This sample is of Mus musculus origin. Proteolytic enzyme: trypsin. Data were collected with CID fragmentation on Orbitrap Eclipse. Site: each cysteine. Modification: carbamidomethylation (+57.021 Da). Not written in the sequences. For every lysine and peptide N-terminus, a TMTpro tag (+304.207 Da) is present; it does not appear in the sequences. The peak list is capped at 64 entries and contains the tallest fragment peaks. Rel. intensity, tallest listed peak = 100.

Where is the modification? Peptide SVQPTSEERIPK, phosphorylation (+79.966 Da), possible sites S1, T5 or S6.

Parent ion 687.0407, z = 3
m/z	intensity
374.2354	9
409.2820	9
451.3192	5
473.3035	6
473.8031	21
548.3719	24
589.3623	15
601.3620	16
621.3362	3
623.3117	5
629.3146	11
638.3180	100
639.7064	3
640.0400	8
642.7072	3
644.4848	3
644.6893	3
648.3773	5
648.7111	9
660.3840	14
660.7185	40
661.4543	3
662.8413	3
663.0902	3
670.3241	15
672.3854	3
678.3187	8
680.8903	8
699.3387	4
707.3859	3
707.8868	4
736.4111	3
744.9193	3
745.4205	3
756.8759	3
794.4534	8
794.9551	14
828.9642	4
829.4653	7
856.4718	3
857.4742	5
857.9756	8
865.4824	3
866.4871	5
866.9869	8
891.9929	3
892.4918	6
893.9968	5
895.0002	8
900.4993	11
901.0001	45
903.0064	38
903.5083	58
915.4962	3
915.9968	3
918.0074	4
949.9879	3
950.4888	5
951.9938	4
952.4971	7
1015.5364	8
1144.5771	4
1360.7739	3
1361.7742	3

So it is S1: S(ph)VQPTSEERIPK. A fit to y9^2+ at 680.8903, b3 at 699.3387 and y11^2+ at 794.4534 is obtained with S1 and not with T5. What is seen for y9^2+ at 680.8903, b3 at 699.3387 and y11^2+ at 794.4534 fits S1 and does not fit S6.

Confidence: almost certain, 99%
Peaks accounted for:
451.3192 → y1
548.3719 → y2
661.4543 → y3
409.2820 → y4^2+
473.8031 → y5^2+
1360.7739 → y9
680.8903 → y9^2+
744.9193 → y10^2+
794.4534 → y11^2+
699.3387 → b3
736.4111 → y10-NH3^2+
473.3035 → b2-H3PO4
601.3620 → b3-H3PO4
1015.5364 → b7-H3PO4
1144.5771 → b8-H3PO4
707.3859 → b10-H3PO4^2+
707.8868 → b10-H3PO4^2+ iso1
745.4205 → y10^2+ iso1
794.9551 → y11^2+ iso1
1361.7742 → y9 iso1